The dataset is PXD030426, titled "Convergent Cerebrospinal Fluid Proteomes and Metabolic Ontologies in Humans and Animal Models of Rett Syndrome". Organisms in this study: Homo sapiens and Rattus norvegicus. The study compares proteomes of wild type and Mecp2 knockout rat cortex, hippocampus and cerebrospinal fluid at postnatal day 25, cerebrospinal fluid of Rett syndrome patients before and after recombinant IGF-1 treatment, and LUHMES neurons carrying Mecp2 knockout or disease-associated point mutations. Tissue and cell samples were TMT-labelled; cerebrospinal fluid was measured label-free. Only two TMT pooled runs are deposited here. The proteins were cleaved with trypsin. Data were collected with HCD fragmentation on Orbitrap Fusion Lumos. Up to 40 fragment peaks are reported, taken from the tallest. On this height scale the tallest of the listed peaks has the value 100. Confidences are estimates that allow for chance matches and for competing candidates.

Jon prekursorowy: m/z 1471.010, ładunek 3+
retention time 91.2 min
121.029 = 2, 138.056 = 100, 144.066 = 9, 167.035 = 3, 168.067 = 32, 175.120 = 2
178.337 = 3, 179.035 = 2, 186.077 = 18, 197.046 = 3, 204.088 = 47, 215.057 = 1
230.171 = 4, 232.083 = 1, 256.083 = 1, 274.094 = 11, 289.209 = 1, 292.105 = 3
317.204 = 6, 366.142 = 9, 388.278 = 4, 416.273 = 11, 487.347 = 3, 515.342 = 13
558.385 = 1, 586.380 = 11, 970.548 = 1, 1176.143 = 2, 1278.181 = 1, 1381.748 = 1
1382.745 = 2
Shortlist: unidentified
Measured neutral mass: 4410.008 Da